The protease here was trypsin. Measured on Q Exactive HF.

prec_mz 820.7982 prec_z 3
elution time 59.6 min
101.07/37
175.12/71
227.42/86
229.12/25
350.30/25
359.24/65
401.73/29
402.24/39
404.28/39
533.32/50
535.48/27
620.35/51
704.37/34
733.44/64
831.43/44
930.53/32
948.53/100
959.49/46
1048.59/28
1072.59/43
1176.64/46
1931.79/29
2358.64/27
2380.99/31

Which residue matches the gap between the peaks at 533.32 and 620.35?
They sit 87.03 apart, and that matches serine (S) (residue mass 87.03).

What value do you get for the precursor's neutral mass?
Multiplying (m/z − 1.00728) by 3 gives a neutral mass of 2459.373 Da.

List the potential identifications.
[+304.2054]-VESLSQVEVILQQSAADIAR
Posterior probability: 90%

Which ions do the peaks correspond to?
| m/z | ion |
|---|---|
| 101.07 | imm. Q |
| 175.12 | y1 |
| 229.12 | y4-NH3^2 |
| 359.24 | y3 |
| 404.28 | b1 |
| 533.32 | b2 |
| 620.35 | b3 |
| 733.44 | b4 |
| 831.43 | y8 |
| 930.53 | b6-H2O |
| 948.53 | b6 |
| 959.49 | y9 |
| 1072.59 | y10 |
| 1176.64 | b8 |

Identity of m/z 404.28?
The ion observed at m/z 404.28 is b1. It represents the first residue (V), charge 1+.